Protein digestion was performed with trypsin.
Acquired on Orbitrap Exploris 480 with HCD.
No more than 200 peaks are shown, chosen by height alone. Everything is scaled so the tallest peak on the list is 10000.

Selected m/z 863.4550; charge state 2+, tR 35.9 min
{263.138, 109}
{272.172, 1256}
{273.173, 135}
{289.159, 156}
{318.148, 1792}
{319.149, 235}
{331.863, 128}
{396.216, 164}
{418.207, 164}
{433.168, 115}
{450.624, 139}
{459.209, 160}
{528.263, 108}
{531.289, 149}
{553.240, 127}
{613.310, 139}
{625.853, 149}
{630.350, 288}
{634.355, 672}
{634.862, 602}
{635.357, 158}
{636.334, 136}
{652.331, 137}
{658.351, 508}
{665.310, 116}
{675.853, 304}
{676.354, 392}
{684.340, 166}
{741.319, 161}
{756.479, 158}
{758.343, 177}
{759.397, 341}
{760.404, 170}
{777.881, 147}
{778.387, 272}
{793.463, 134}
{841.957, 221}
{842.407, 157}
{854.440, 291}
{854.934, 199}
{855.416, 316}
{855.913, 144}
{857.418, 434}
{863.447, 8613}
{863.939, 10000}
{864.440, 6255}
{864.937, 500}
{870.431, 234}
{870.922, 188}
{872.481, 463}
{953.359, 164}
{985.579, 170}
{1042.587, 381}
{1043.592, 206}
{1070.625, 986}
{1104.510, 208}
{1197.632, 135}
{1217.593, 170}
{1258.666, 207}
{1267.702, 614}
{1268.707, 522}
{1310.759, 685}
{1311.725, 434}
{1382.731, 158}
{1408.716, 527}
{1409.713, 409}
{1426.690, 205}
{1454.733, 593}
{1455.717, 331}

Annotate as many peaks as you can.
289.159 = y2 +NR, 418.207 = y3 +E, 531.289 = y4 +L, 630.350 = y5 +V, 759.397 = y6 +E, 872.481 = y7 +L, 985.579 = y8 +L, 1042.587 = y9 +G, 1267.702 = y11 +PQ, 634.355 = y11^2, 1382.731 = y12 +D, 459.209 = b4, 854.440 = b8, 625.853 = y11-NH3^2, 634.862 = y11^2 isotope, 760.404 = y6 isotope, 1043.592 = y9 isotope, 1268.707 = y11 isotope

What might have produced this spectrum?
LTEDPQGLLEVLENR - 0.99